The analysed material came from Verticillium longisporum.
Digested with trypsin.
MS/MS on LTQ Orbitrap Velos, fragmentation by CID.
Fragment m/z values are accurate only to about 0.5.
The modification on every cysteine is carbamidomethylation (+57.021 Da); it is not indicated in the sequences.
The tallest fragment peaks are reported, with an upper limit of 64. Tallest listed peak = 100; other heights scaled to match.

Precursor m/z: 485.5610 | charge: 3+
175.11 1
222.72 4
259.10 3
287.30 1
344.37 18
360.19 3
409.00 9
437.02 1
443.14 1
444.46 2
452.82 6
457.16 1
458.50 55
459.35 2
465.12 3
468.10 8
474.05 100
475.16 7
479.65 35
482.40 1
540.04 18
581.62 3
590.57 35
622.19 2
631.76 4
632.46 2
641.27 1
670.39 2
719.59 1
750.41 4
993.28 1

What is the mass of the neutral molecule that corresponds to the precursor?
1453.661 Da, the result of (m/z minus 1.00728) times 3.

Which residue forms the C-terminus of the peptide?
It is arginine (R).

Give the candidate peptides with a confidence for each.
QM(+15.99)TDFENELRR (99%)

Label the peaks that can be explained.
222.72 -> y3++, 259.10 -> b2-NH3+, 344.37 -> y5++, 409.00 -> y6++, 474.05 -> b4-H2O+ or y7-NH3++, 479.65 -> precursor-H2O+++, 540.04 -> y8++, 590.57 -> y9++, 631.76 -> b10-H2O++, 670.39 -> y5-NH3+, 750.41 -> b6-H2O+

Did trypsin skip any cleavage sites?
The chain stayed uncut after R10, which makes 1.

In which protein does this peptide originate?
Peptidoglycan-N-acetylglucosamine deacetylase like protein (HYQ45_001952, A0A8I3AWS4), residues 126 to 136 (shared; other genes: 3).